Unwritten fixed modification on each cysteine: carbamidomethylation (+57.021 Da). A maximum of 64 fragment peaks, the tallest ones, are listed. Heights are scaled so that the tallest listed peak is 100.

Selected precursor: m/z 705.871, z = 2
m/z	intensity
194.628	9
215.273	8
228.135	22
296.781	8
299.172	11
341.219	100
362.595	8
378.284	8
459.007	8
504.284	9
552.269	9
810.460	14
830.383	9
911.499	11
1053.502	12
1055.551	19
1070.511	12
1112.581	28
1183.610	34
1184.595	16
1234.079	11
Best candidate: INAGGSTANNGIPPK
Estimated confidence: probable
Lower-ranked matches: n/a
Chemical formula: C59H99N19O21
Bonds covered: 5 of 14
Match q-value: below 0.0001
Protein: Peptidyl-prolyl cis-trans isomerase (cypB, A0A0D8FTG1)
Neutral mass: 1409.727 Da
Residues whose order the peaks leave open: I1-N2, G5-S6, T7-I12, P13-K15
Fragment matches: 228.135 (b2); 299.172 (b3); 341.219 (y3); 911.499 (y9); 1053.502 (b12-NH3); 1055.551 (y11); 1112.581 (y12); 1183.610 (y13)

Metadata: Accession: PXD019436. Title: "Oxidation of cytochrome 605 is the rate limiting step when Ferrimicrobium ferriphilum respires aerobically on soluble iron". Origin (species): Ferrimicrobium acidiphilum DSM 19497. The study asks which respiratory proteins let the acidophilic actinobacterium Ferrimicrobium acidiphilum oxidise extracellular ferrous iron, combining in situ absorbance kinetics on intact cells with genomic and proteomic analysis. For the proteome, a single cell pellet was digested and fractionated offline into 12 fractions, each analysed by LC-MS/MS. Sample conditions: strain: DSM 19497; material: cells. The enzyme used for digestion was trypsin. Instrument: Orbitrap Fusion (fragmentation by HCD).